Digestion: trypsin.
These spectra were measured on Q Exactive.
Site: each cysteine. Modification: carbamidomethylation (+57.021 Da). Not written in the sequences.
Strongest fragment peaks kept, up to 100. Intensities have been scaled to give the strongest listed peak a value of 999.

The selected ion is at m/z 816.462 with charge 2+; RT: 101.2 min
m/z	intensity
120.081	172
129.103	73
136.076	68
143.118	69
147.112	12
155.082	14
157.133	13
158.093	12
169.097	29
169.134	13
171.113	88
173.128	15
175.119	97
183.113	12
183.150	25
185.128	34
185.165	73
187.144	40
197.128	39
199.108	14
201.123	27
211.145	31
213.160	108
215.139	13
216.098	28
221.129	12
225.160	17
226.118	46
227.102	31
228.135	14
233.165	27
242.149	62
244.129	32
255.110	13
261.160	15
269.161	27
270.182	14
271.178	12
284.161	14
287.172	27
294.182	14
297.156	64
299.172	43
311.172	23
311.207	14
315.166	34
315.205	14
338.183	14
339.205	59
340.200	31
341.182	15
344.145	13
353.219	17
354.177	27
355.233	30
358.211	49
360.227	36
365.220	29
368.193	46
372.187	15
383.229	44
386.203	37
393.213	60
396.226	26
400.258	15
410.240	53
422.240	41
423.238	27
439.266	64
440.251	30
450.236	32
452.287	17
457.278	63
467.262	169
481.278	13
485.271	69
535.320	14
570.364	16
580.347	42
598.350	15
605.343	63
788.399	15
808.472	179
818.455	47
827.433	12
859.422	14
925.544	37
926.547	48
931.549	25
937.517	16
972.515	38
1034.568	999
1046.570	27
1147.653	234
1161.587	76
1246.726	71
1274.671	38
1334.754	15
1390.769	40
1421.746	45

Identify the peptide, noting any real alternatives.
GLAGSVIPEPLFLYR
Match probability: 99%

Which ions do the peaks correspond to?
- 120.081: Imm-F
- 136.076: Imm-Y
- 143.118: a2
- 157.133: int. LA-CO
- 158.093: y1-NH3
- 171.113: b2
- 175.119: y1
- 183.150: int. IP-CO
- 185.128: int. LA
- 185.165: int. VI-CO
- 199.108: int. PE-CO
- 211.145: int. IP
- 213.160: int. VI
- 216.098: int. AGS
- 226.118: int. GSV-H2O
- 227.102: int. PE
- 233.165: int. LF-CO
- 242.149: b3
- 244.129: int. GSV
- 261.160: int. LF
- 271.178: a4
- 299.172: b4
- 315.166: int. AGSV
- 338.183: y2
- 358.211: a5
- 368.193: b5-H2O
- 386.203: b5
- 457.278: a6
- 467.262: b6-H2O
- 485.271: b6
- 570.364: a7
- 580.347: b7-H2O
- 598.350: b7
- 808.472: y6
- 937.517: y7
- 1147.653: y9
- 1246.726: y10
- 1390.769: y12

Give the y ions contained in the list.
y1, y2, y6, y7, y9, y10 and y12.